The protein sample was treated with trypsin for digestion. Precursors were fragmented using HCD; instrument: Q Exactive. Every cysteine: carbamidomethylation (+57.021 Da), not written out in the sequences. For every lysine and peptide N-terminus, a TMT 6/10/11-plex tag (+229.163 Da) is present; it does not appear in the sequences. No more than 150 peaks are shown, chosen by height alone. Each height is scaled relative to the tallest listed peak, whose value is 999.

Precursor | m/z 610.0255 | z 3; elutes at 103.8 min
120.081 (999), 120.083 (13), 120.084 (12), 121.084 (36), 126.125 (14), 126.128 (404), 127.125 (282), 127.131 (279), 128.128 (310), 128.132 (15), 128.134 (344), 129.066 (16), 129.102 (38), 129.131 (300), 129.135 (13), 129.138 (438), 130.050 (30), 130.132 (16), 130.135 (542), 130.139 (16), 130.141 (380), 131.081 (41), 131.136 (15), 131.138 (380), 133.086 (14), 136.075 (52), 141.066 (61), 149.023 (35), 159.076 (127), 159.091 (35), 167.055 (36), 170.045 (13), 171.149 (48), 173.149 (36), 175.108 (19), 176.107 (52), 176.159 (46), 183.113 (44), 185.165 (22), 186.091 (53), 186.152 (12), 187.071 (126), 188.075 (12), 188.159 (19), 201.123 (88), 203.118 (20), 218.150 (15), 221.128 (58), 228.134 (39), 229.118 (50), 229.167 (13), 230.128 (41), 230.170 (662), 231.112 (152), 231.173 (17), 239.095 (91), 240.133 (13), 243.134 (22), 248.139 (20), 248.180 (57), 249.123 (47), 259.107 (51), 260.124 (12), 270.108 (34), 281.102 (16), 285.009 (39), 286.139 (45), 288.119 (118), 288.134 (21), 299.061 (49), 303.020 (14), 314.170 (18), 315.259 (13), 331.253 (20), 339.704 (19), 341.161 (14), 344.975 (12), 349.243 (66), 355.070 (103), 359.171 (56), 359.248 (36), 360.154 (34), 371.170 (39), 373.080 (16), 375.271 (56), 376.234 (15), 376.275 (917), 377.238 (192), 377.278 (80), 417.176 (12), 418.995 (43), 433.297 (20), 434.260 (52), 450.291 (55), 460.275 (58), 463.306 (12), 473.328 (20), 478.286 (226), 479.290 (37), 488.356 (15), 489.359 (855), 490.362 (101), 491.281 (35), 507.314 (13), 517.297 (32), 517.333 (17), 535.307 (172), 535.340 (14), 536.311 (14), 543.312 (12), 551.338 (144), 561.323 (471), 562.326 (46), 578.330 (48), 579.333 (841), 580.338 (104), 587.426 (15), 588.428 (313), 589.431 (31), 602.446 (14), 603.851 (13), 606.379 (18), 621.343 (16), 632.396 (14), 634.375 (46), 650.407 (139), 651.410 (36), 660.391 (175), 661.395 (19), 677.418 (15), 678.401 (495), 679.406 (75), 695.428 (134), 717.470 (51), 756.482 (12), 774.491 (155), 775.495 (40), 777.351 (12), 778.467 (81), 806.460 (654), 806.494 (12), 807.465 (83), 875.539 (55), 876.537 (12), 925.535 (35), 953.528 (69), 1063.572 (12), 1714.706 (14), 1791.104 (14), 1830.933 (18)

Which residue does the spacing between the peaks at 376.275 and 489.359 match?
The difference is 113.084, which corresponds to leucine or isoleucine (L/I), residue mass 113.084.

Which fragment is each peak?
376.275 is y1, 489.359 is y2, 588.428 is y3, 717.470 is y4, 774.491 is y5, 875.539 is y6, 377.238 is b1, 478.286 is b2, 579.333 is b3, 678.401 is b4, 806.460 is b5, 953.528 is b6, 359.248 is y1-NH3, 756.482 is y5-H2O, 460.275 is b2-H2O, 561.323 is b3-H2O, 660.391 is b4-H2O, 349.243 is a1, 450.291 is a2, 551.338 is a3, 650.407 is a4, 778.467 is a5, 925.535 is a6, 131.081 is internal TG-CO, 141.066 is internal TG-H2O, 159.076 is internal TG, 183.113 is internal TV-H2O, 187.071 is internal GE, 201.123 is internal TV, 221.128 is internal FT-CO, 228.134 is internal VQ, 229.118 is internal EV, 231.112 is internal FT-H2O, 249.123 is internal FT, 270.108 is internal TGE-H2O, 286.139 is internal GEV, 288.119 is internal TGE, 120.081 is imm. F, 230.170 is intact tag, 126.125 is reporter ion, 126.128 is reporter ion, 127.125 is reporter ion, 127.131 is reporter ion, 128.128 is reporter ion, 128.132 is reporter ion, 128.134 is reporter ion, 129.131 is reporter ion, 129.135 is reporter ion, 129.138 is reporter ion, 130.132 is reporter ion, 130.135 is reporter ion, 130.139 is reporter ion, 130.141 is reporter ion, 131.136 is reporter ion, 131.138 is reporter ion, 121.084 is imm. F iso1, 188.075 is internal GE iso1, 231.173 is intact tag iso1, 377.278 is y1 iso1, 479.290 is b2 iso1, 490.362 is y2 iso1, 562.326 is b3-H2O iso1, 580.338 is b3 iso1, 589.431 is y3 iso1, 651.410 is a4 iso1, 661.395 is b4-H2O iso1, 679.406 is b4 iso1, 775.495 is y5 iso1, 807.465 is b5 iso1, 876.537 is y6 iso1

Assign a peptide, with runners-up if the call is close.
1) FTTVQFTGEVLK, very strong, 99%